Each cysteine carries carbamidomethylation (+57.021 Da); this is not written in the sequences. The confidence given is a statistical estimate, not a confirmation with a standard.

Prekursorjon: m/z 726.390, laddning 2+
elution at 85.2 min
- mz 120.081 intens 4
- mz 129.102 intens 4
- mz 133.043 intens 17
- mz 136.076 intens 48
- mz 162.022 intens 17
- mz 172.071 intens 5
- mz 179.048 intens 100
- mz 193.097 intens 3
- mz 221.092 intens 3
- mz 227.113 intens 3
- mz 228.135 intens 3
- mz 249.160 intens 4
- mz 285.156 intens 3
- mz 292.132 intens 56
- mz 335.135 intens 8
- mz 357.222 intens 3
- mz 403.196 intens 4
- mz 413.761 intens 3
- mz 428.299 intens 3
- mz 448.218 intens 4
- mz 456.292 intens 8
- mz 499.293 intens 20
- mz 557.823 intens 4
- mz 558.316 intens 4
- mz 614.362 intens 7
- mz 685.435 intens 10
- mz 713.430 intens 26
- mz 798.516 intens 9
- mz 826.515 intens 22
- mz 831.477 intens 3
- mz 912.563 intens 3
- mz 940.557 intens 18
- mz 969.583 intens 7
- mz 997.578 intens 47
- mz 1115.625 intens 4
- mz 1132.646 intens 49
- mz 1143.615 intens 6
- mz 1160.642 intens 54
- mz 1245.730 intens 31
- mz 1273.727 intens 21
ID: SRLVGTVLNGYLC (99%)
Modified residues: only the fixed ones | Chemical formula: C63H106N18O19S | Bond coverage: 9 of 12 | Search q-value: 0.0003 | Measured neutral mass: 1450.765 Da | Termini: one end was not made by the enzyme
Peak annotations: {"Imm-C(cam)": 133.043, "Imm-Y": 136.076, "internal-NG": 172.071, "y1": 179.048, "internal-GY-CO": 193.097, "internal-GY": 221.092, "b2-NH3": 227.113, "internal-LN": 228.135, "internal-LNG": 285.156, "y2": 292.132, "internal-NGY": 335.135, "b3": 357.222, "b8++": 413.761, "a4": 428.299, "internal-LNGY": 448.218, "b4": 456.292, "b10++": 499.293, "b6": 614.362, "a7": 685.435, "b7": 713.430, "a8": 798.516, "b8": 826.515, "a9": 912.563, "b9": 940.557, "a10": 969.583, "b10": 997.578, "a11": 1132.646, "b11-NH3": 1143.615, "b11": 1160.642, "a12": 1245.730, "b12": 1273.727}

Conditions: Proteolytic enzyme: trypsin. Acquisition details: instrument Orbitrap Exploris 480, fragmentation HCD.